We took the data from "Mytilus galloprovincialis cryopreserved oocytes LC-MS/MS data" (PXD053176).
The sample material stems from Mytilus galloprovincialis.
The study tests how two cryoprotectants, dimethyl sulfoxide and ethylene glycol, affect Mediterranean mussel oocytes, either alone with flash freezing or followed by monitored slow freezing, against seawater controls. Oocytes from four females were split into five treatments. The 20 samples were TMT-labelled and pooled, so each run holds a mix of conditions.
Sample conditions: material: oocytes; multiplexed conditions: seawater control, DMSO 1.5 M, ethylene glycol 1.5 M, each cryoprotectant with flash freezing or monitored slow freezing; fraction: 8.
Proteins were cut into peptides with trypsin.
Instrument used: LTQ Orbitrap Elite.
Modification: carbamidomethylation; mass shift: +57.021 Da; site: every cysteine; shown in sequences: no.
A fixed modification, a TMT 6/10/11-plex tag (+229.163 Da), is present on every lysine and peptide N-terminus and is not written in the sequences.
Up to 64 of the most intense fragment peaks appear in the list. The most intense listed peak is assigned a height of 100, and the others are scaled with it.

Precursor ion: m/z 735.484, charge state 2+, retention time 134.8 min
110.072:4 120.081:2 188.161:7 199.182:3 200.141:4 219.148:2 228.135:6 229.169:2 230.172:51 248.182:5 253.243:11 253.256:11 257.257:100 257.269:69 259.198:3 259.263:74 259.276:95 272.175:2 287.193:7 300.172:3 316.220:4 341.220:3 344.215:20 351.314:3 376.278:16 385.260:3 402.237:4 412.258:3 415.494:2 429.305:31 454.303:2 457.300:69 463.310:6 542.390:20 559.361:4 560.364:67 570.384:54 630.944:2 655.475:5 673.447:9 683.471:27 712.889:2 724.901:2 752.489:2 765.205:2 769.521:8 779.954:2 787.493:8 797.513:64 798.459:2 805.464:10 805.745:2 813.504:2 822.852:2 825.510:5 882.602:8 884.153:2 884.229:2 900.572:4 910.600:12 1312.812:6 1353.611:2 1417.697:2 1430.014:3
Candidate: GGLIINIPSK (99%)
Mods: only the fixed ones; Elemental formula: C62[13C]8H122N14[15N]2O17; Backbone bonds with an ion: 9 of 9; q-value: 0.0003; From protein: ZP domain-containing protein (MGAL_10B052630, A0A8B6FDI6); Position in protein: 356-365; Protein's organism: Mytilus galloprovincialis; Observed mass: 1468.953 Da; Order taken from the database: none
Interpreted peaks:
mz,ion
200.141,IN-CO internal
228.135,IN internal
230.172,tag ion
259.198,a1
287.193,b1
316.220,a2
341.220,IIN internal
344.215,b2
376.278,y1
429.305,a3
454.303,LIIN internal
457.300,b3
463.310,y2
542.390,a4
560.364,y3
570.384,b4
655.475,a5
673.447,y4
683.471,b5
769.521,a6
787.493,y5
797.513,b6
882.602,a7
900.572,y6
910.600,b7